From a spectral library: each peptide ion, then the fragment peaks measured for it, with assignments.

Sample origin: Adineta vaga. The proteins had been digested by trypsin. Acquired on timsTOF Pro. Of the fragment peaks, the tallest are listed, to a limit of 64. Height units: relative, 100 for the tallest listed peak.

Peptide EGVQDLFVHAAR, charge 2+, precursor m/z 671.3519
240.1369=4
268.1269=4 "b(3)-H2O"
285.1564=5 "internal GVQ"
286.1384=5 "b(3)"
294.1815=4
312.1570=4
317.1912=17 "y(3)"
396.1871=9 "b(4)-H2O"
407.7417=6
412.1524=4
414.2003=4 "b(4)"
414.2137=5
431.1650=4
437.2249=5 "y(4)-NH3"
441.2151=4
454.2506=56 "y(4)"
468.2444=4
494.1893=6
511.2163=26 "b(5)-H2O"
519.7805=8 "y(9)-H2O^2"
520.2724=18 "y(9)-NH3^2"
528.7830=22 "y(9)^2"
529.2224=4 "b(5)"
529.2747=9
536.2941=6 "y(5)-NH3"
548.3000=4
553.3235=53 "y(5)"
578.3156=6 "y(10)^2"
578.8396=4
597.2867=5
599.3223=4
606.8241=9 "y(11)^2"
607.2701=4
607.3268=10 "y(11)^2+i"
611.8347=4
616.2844=6
624.2999=15 "b(6)-H2O"
642.3058=7 "b(6)"
643.3157=11
650.8437=4
654.3337=13
662.3441=37 "parent-H2O^2"
673.3276=5
683.3397=4
683.3607=8 "y(6)-NH3"
700.3876=100 "y(6)"
725.3522=4
761.3874=5
771.3680=9 "b(7)-H2O"
783.4078=5
813.4708=58 "y(7)"
815.3982=11
857.4038=4
870.4340=5 "b(8)-H2O"
902.4269=10
928.5012=67 "y(8)"
1025.5000=5 "b(9)"
1026.5061=8
1039.5334=15 "y(9)-NH3"
1041.5276=8
1056.5607=35 "y(9)"
1066.5481=5
1067.5375=5
1096.5486=4 "b(10)"
Confidence: near certain, 99%

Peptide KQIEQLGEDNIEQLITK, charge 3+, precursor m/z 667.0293
288.2022=13
352.2248=11
361.2456=17 "y(3)"
363.2006=13
371.1925=10 "internal QIE"
428.7506=12
438.2300=11
469.2374=12
474.3281=35 "y(4)"
489.7213=11
509.2308=11
518.2375=10
537.3092=24
543.7980=13
545.9836=10
552.6116=11
573.3377=14
573.7650=15
578.2899=11 "b(10)^2"
582.2809=15
597.2068=14
602.3851=32 "y(5)"
609.9716=12
613.3232=13
621.8301=20
627.3491=31 "b(5)"
628.3363=17
640.5928=10
649.3345=11
655.6914=21
655.9997=16
660.3193=10
661.7841=10
669.3643=12
677.3307=10
682.3390=12
707.4269=16
712.4409=11
725.3991=17
726.3914=11
731.4299=100 "y(6)"
740.4269=46 "b(6)"
741.4141=17
743.4052=55
744.3340=21
763.3865=12 "b(13)^2"
763.8830=25
771.4029=16
797.4464=42 "b(7)"
820.4332=10
836.4360=15
844.5115=26 "y(7)"
856.4861=32
857.4139=34
858.4309=16
866.3740=11
908.4935=10 "b(8)-H2O"
926.5021=11 "b(8)"
927.4960=14 "y(16)-NH3^2"
958.5598=25 "y(8)"
984.5363=16
1073.5811=22 "y(9)"
1155.5614=14 "b(10)"
1156.5603=23
Confidence: near certain, 99%

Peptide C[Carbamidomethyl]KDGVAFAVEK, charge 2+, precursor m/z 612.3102
223.1584=8
251.1517=11
258.1442=17 "y(2)-H2O"
271.1249=7 "b(2)-H2O"
272.1069=12 "b(2)-NH3"
276.1546=21 "y(2)"
289.1335=22 "b(2)"
289.1623=8
290.1496=8 "internal AFA"
361.2006=15
375.2256=20 "y(3)"
379.2087=8
387.1358=13 "b(3)-NH3"
404.1601=28 "b(3)"
411.2037=8
414.2008=6
419.2289=12
446.2636=23 "y(4)"
461.1841=10 "b(4)"
469.2798=15
475.1919=9
490.2320=7
513.2676=10
515.2282=10
527.7783=14
532.2579=12 "a(5)"
532.2899=15 "y(10)^2"
533.2782=18
560.2498=21 "b(5)"
561.2749=22
562.2618=8
584.3192=9
593.3313=26 "y(5)"
595.2893=8
603.3012=31 "parent-H2O^2"
603.8024=46 "parent-NH3^2"
604.8222=8
631.2870=25 "b(6)"
660.3419=10
664.3680=70 "y(6)"
708.3702=24
720.3845=13
734.3612=8
755.3863=10
763.4291=16 "y(7)"
778.3552=21 "b(7)"
807.4348=6
820.4546=52 "y(8)"
832.3636=6 "b(8)-NH3"
847.4484=27
849.3931=43 "b(8)"
894.4689=7
917.4752=8 "y(9)-H2O"
935.4838=100 "y(9)"
936.4156=6
948.4638=21 "b(9)"
958.4744=10
975.5073=24
998.4752=28
1053.5568=6
1063.5740=6 "y(10)"
1079.5432=9
1088.5989=19
1121.5450=6
Confidence: near certain, 99%

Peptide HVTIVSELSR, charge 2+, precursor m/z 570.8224
209.1424=4 "a(2)"
237.1221=5
237.1336=5 "b(2)"
276.1432=3
338.1848=6 "b(3)"
350.1455=3
375.2348=4 "y(3)"
378.1442=7
390.2101=4
416.2619=5
433.1982=3
437.2174=4
438.2622=3
439.7412=3
449.2147=4
450.7515=3
451.2656=4 "b(4)"
463.2763=2
468.2513=3
477.2081=13
494.2360=3
515.3257=3
526.7585=2
536.2869=5
537.2814=4
548.3126=7
550.3333=3 "b(5)"
561.7781=3
561.8210=9 "parent-H2O^2"
562.2784=7
562.7726=5
587.3223=3
591.3123=15 "y(5)"
592.3069=6
605.2687=6
625.3511=5
644.3724=3
646.3591=3
655.3317=3
664.3690=13
689.8740=4
690.3755=24 "y(6)"
724.3588=18
734.3095=18
745.3962=7
763.4366=8
771.3389=2
803.4619=14 "y(7)"
834.4051=3
860.4207=17
860.4891=7
881.3783=11
886.5001=4 "y(8)-H2O"
896.4673=3
904.5070=100 "y(8)"
913.3804=17
959.4912=7
985.5551=5 "y(9)-H2O"
995.4607=3
998.5668=5
1003.5784=22 "y(9)"
1003.6003=3
1014.5779=3
1095.6144=4
Confidence: near certain, 99%